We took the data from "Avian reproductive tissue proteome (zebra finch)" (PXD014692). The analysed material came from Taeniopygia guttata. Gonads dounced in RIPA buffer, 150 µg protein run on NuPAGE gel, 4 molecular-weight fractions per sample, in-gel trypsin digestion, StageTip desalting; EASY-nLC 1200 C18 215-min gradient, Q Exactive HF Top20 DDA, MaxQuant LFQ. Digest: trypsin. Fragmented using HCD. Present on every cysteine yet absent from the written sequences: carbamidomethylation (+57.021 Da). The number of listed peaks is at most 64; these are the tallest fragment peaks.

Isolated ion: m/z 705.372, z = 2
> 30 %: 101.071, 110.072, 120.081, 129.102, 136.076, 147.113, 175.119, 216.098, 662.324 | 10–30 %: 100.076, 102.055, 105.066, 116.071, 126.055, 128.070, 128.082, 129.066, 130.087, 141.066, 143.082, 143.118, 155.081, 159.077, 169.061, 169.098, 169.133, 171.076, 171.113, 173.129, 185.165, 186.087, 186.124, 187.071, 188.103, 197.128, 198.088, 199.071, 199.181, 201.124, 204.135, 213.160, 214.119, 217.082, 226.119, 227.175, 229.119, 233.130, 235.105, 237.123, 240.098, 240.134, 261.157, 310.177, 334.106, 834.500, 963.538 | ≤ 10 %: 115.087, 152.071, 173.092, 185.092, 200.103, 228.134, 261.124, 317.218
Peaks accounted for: imm. Q = 101.07; imm. E = 102.06; y1-H2O = 129.10; y1-NH3 = 130.09; imm. Y = 136.08; y1 = 147.11; a2 = 159.08; b2-H2O = 169.06; b2 = 187.07; y2 = 310.18; b3 = 334.11; y7 = 834.50; y8 = 963.54
Best match: GEM[Oxidation]LEIVQAIYK
Estimated probability: 0.99
Modified residues: oxidation on M3; Monoisotopic mass: 1408.7272 Da; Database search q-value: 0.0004; Species: Taeniopygia guttata; Neutral mass: 1408.729 Da; Residues the ladder does not order: G1-E2, I6-I10